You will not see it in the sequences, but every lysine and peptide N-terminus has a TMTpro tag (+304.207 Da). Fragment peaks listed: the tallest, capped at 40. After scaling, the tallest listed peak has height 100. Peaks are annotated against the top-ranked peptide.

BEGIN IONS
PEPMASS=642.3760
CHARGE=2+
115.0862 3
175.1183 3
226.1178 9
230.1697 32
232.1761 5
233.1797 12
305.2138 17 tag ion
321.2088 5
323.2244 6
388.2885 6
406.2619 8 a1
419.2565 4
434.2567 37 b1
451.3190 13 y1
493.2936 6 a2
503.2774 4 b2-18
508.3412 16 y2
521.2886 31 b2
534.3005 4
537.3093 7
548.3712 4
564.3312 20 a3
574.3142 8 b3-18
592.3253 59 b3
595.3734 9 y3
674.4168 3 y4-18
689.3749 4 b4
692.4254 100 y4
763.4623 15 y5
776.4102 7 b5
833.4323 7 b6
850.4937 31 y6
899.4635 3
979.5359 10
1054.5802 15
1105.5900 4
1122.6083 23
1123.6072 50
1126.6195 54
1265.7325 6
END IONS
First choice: ESAPSGK
Assignment confidence: 99%
Other possibilities: none
Mods: only the fixed ones
Elemental formula: C43[13C]14H96N10[15N]4O18
Calculated mass: 1282.7378 Da
Intensity explained: 60%
Cleavages seen: 6 of 6
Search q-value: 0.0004
Protein match: A-kinase anchor protein 5 (Akap5, D3YVF0)
Measured neutral mass: 1282.737 Da

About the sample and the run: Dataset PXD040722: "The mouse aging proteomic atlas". The analysed material came from Mus musculus. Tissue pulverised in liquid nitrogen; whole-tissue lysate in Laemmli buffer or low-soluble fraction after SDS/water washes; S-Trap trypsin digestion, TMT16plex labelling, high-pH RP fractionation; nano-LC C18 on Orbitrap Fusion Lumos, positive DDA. Recorded for this sample: strain: C57BL/6J; genotype: wild type; mixed in run: ages 6, 15, 24 and 30 months. Proteolysis was carried out with trypsin. What were the spectra measured on? Orbitrap Fusion Lumos.